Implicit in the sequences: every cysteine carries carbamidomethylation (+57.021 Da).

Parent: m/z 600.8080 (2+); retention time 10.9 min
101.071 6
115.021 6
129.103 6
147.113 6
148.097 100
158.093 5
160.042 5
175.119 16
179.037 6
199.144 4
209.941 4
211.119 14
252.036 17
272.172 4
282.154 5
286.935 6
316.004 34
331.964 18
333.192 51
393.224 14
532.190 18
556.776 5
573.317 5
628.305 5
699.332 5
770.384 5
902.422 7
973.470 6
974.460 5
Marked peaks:
175.119: y(1) +R
573.317: y(5)
902.422: y(8) +EAE
973.470: y(9) +A
628.305: b(6)
699.332: b(7) +A
770.384: b(8) +A
158.093: y(1)-17
556.776: y(10)-17^2
211.119: b(2)-17
282.154: b(3)-17
101.071: immonium Q
Sequences that fit:
#1 ARAEAEAAQQR (99%)
PTMs: none
Formula: C47H81N19O18
Theoretical neutral mass: 1199.6007 Da
Error: +0.6 ppm
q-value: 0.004
Neutral mass: 1199.601 Da
Order not shown by the fragments: A1-R2, E4-E6

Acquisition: Sample conditions: organism: Mycobacterium smegmatis; material: cell lysate immunoprecipitate; treatment: anti-FLAG pull-down; time: 12 h growth. Protease: trypsin. Fragmentation was carried out by HCD, with orbitrap as the instrument.